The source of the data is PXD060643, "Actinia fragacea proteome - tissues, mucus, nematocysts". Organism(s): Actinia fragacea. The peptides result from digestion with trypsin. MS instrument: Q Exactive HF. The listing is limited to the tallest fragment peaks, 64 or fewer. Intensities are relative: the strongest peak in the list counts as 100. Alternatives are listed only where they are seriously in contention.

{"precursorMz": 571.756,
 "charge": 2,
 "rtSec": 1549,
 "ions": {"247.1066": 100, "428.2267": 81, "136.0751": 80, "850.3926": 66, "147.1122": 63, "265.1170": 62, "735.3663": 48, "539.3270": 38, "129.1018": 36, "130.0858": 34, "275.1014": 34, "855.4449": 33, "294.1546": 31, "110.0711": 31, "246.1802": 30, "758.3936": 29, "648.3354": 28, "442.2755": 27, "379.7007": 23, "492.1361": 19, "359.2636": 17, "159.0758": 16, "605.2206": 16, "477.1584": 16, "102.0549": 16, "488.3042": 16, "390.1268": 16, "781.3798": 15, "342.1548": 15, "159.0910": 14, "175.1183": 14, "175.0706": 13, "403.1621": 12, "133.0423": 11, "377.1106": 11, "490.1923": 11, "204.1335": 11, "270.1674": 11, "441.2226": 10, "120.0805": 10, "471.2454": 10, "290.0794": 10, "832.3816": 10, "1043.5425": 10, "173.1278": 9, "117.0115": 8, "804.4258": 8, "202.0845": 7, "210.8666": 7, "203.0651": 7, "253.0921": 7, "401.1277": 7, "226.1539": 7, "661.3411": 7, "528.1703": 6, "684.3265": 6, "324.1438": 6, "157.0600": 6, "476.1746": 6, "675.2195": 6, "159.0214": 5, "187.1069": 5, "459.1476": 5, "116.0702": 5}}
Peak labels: 147.1122 y1; 246.1802 y2; 359.2636 y3; 488.3042 y4; 648.3354 y5; 735.3663 y6; 850.3926 y7; 129.1018 y1-H2O; 130.0858 y1-NH3; 832.3816 y7-H2O; 275.1014 b2-H2O; 390.1268 b3-H2O; 477.1584 b4-H2O; 102.0549 a1; 265.1170 a2; 175.0706 int. DS-CO; 203.0651 int. DS; 290.0794 int. C[Carbamidomethyl]E; 377.1106 int. SC[Carbamidomethyl]E; 403.1621 int. C[Carbamidomethyl]EL; 490.1923 int. SC[Carbamidomethyl]EL; 492.1361 int. DSC[Carbamidomethyl]E; 133.0423 imm. C(cam); 136.0751 imm. Y
Best match: EYDSC[Carbamidomethyl]ELVK (99%)
Matched intensity: 50%
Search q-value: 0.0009
Neutral mass: 1141.497 Da
Residues whose order the peaks leave open: E1-Y2